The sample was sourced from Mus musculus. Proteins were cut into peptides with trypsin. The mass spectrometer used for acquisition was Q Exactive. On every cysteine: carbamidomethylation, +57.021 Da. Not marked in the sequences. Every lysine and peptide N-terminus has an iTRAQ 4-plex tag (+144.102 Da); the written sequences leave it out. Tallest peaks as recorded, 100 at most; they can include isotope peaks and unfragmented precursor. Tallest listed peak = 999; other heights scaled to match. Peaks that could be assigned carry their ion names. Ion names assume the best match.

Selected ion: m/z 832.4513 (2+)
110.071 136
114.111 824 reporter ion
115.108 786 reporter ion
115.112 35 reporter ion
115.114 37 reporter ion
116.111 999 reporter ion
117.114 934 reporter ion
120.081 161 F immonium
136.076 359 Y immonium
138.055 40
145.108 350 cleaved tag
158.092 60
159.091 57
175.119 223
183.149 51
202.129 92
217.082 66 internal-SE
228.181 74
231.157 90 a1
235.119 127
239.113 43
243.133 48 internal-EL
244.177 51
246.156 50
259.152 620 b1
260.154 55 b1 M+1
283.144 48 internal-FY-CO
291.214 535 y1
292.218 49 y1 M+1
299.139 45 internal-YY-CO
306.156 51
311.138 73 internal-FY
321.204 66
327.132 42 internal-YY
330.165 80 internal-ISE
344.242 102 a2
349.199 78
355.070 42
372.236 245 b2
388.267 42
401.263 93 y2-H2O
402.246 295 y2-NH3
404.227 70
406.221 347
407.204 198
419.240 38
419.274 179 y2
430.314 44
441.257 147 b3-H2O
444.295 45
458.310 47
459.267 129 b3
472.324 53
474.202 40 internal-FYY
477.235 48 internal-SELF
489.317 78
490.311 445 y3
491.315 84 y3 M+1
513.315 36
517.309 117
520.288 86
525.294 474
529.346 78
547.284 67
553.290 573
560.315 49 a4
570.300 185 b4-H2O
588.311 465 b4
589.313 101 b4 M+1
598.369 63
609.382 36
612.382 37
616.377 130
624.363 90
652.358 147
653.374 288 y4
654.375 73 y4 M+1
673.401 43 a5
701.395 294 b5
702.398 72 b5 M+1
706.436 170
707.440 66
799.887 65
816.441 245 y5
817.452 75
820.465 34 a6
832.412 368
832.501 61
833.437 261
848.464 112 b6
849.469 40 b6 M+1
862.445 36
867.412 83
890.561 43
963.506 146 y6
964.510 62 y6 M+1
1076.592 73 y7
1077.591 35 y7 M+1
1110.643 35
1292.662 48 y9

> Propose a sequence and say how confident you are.
NISELFYYAQK - near certain

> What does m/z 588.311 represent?
Assignment for m/z 588.311: b4, i.e. the first 4 residues (NISE), charge 1+.

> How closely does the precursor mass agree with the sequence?
Theoretical m/z = 832.4503, thus error = +1.2 ppm.

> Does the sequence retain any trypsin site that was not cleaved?
It has none.

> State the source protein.
Mitochondrial Rho GTPase 1 (Rhot1, Q8BG51), residues 167 to 177; the same sequence is also encoded elsewhere (other genes: 1).